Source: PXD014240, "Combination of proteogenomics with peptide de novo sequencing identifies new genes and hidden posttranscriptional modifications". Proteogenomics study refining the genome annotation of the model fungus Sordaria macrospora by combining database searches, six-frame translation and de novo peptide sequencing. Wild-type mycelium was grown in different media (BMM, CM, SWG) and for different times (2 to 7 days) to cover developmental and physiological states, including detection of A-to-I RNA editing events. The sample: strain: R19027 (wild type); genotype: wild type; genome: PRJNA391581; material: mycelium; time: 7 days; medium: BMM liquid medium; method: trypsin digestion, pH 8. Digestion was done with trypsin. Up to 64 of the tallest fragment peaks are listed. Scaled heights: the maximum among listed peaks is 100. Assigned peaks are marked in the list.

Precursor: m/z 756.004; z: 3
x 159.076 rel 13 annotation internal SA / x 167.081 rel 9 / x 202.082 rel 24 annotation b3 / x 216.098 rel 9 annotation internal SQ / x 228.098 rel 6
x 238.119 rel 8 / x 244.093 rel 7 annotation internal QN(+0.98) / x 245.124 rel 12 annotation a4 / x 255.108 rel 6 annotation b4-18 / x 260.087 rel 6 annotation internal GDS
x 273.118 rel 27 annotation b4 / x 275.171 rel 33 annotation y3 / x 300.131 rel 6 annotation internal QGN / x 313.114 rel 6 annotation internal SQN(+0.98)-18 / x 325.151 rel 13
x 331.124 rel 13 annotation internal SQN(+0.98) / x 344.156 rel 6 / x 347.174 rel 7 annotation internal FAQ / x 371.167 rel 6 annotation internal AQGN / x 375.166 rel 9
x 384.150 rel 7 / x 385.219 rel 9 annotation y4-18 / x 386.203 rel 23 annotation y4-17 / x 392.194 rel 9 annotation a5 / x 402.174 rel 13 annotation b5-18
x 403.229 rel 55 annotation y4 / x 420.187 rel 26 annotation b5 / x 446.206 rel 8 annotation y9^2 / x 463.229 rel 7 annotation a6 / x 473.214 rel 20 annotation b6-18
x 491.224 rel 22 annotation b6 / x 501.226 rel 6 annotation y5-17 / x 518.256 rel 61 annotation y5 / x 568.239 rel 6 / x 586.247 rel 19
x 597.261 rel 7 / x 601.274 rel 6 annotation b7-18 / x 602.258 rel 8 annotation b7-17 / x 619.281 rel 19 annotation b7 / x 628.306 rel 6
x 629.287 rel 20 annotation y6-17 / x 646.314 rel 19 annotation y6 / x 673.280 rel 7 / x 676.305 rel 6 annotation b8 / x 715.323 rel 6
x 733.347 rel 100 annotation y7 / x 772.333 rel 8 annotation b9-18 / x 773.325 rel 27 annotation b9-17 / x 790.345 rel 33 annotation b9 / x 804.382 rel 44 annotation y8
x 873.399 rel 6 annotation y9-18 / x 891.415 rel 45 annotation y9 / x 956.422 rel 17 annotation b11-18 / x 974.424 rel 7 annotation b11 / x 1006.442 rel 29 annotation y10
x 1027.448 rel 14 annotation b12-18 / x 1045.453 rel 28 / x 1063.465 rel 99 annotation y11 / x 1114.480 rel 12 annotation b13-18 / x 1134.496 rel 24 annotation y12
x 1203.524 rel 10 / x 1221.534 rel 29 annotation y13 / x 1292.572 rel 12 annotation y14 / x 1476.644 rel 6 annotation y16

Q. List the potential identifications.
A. SGGAFAQGNPSASAGDSASQN(+0.98)QGAK (0.98)

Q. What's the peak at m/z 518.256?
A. The ion y5 accounts for m/z 518.256: the last 5 residues (NQGAK), charge 1+.

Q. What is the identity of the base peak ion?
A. The peak at m/z 733.347 is y7: the last 7 residues (SQNQGAK), charge 1+.